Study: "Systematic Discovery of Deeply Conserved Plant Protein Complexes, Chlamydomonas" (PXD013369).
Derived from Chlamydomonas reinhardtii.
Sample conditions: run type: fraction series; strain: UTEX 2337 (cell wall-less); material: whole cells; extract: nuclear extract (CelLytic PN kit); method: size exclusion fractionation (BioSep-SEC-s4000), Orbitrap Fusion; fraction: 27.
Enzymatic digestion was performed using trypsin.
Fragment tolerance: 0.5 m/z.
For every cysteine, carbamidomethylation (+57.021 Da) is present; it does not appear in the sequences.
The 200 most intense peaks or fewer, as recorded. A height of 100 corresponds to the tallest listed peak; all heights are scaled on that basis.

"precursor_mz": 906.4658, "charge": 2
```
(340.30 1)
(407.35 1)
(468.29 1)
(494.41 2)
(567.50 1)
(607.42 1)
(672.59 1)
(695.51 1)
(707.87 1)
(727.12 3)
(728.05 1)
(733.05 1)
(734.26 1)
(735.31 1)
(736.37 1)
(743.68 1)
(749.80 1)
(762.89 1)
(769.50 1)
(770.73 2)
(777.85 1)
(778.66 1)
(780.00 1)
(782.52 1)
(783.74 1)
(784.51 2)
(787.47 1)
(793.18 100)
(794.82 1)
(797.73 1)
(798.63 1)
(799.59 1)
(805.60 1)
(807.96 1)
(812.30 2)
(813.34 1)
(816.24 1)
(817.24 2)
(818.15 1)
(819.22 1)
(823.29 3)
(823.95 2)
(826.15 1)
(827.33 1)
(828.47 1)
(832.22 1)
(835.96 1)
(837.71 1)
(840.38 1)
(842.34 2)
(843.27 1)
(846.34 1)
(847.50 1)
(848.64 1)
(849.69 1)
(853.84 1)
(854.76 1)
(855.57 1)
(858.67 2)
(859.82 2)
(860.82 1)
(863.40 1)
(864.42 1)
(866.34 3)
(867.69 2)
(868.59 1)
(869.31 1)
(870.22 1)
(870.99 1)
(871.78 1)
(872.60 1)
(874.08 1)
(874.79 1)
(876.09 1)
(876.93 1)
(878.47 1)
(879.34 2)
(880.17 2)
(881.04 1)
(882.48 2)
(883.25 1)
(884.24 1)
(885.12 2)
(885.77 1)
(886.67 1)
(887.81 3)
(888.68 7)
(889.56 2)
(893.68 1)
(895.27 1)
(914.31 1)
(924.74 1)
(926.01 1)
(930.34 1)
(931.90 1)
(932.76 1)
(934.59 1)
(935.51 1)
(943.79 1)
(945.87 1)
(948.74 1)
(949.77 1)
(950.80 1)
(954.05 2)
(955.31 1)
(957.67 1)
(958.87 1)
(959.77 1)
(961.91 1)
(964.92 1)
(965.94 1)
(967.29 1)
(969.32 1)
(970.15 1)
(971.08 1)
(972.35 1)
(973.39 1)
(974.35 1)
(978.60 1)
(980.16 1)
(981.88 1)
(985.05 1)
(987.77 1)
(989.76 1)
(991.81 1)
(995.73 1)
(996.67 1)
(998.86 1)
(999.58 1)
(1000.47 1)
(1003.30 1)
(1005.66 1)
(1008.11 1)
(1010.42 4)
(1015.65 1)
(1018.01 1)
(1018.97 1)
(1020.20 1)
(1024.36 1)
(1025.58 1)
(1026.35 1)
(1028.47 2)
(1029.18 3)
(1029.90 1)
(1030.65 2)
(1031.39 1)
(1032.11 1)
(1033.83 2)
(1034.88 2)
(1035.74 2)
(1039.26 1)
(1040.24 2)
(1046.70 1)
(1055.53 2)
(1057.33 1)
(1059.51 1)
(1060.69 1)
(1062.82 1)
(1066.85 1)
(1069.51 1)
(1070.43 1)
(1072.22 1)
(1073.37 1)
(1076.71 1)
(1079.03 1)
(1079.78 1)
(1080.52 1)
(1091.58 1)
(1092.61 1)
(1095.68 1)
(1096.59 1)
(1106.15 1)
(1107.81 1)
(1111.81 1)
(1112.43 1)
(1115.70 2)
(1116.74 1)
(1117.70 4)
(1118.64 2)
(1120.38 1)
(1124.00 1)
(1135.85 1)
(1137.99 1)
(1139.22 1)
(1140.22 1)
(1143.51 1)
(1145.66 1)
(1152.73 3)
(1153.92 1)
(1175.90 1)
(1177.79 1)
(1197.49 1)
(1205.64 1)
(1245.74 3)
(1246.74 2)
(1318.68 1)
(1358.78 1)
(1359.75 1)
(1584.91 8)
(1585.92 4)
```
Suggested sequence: NIPEIQSMYEISFLK, probability 99%
Theoretical neutral mass: 1810.9175 Da | Precursor mass error: -0.3 ppm | Source protein: Eukaryotic translation initiation factor 3 subunit L (CHLRE_17g697450v5, A0A2K3CNQ0) | Residues: 29-43 | Observed mass: 1810.917 Da | Order taken from the database: N1-I2, P3-I5, S7-K15
Peak identities: y13²⁺ (793.18) | y9 (1117.70) | y9+i (1118.64) | y10 (1245.74) | y10+i (1246.74) | y13 (1584.91) | y13+i (1585.92)